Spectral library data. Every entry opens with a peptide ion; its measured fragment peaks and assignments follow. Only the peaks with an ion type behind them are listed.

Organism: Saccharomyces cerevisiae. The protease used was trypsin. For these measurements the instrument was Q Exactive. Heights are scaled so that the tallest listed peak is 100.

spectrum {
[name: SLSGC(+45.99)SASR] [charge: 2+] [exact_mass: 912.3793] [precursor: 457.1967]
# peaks
[173.128, 100] a2
[86.097, 64] imm(L/I)
[713.268, 59] y7
[201.123, 20] b2
[626.234, 13] y6
[175.119, 9] y1
[420.222, 7] y4
[569.214, 7] y5
[145.060, 3] int SG
[117.066, 2] int SG-28
[333.186, 2] y3
[245.124, 1] y2-17
[695.263, 1] y7-18
[112.086, 1] imm(R-17)
[288.153, 1] b3
}
Assignment confidence: near certain

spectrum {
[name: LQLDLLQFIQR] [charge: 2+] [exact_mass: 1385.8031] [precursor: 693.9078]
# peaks
[1145.665, 100] y9
[242.149, 93] b2
[1032.584, 55] y8
[120.081, 48] imm(F)
[691.387, 44] y5
[804.472, 43] y6
[917.549, 40] y7
[175.119, 27] y1
[563.327, 25] y4
[225.122, 24] b2-17
[416.262, 17] y3
[470.260, 9] b4
[227.176, 7] int LL
[101.071, 6] imm(Q)
[303.176, 6] y2
[342.200, 5] int LDL
[628.858, 5] y10-17^2
}
Assignment confidence: near certain

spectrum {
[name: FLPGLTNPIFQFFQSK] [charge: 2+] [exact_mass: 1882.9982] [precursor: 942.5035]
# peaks
[1141.605, 100] y9
[268.165, 48] int LPG
[155.081, 47] int PG
[233.163, 38] a2
[931.459, 36] y7
[483.255, 35] int PGLTN
[1255.641, 29] y10
[812.424, 27] y14^2
[509.267, 16] y4
[784.391, 14] y6
[656.337, 13] y5
[234.144, 12] y2
[369.213, 12] int PGLT
[1356.684, 11] y11
[1623.820, 10] y14
}
Assignment confidence: near certain